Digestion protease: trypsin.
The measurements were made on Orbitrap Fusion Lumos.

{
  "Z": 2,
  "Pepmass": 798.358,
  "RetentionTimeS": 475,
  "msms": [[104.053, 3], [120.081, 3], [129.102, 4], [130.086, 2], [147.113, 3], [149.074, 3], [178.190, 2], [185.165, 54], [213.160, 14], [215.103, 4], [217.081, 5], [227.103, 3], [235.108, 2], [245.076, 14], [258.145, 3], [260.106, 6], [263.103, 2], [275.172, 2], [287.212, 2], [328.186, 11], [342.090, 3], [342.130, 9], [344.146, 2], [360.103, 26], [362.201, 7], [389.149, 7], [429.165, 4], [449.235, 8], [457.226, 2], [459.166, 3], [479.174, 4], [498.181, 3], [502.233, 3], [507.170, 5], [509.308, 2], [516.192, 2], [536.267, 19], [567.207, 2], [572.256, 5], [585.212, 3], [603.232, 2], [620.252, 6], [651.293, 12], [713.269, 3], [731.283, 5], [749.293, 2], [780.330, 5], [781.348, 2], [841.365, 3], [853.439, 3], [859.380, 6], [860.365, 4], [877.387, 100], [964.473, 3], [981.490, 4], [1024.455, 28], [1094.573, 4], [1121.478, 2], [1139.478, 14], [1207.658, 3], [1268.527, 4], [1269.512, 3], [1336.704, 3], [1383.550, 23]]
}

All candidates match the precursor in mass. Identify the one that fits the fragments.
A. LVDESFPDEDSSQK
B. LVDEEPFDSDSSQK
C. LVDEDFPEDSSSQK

Candidate C: LVDEDFPEDSSSQK. Matched b and y ions per candidate: 10 for A, 11 for B and 16 for C.

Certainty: 99%
Matched peaks:
ion	m/z
imm(F)	120.081
y1-H2O	129.102
y1-NH3	130.086
y1	147.113
a2	185.165
b2	213.160
internal VD	215.103
internal DE-CO	217.081
internal PE	227.103
internal DF-CO	235.108
internal DE	245.076
y2-NH3	258.145
internal DF	263.103
y2	275.172
b3	328.186
internal DED-H2O	342.090
internal PED	342.130
internal VDE	344.146
internal DED	360.103
y3	362.201
y4	449.235
b4	457.226
internal DEDF	507.170
internal PEDSS	516.192
y5	536.267
b5	572.256
y6	651.293
y7	780.330
y8-H2O	859.380
y8-NH3	860.365
y8	877.387
y9	1024.455
y10-H2O	1121.478
y10	1139.478
y11	1268.527
y12	1383.550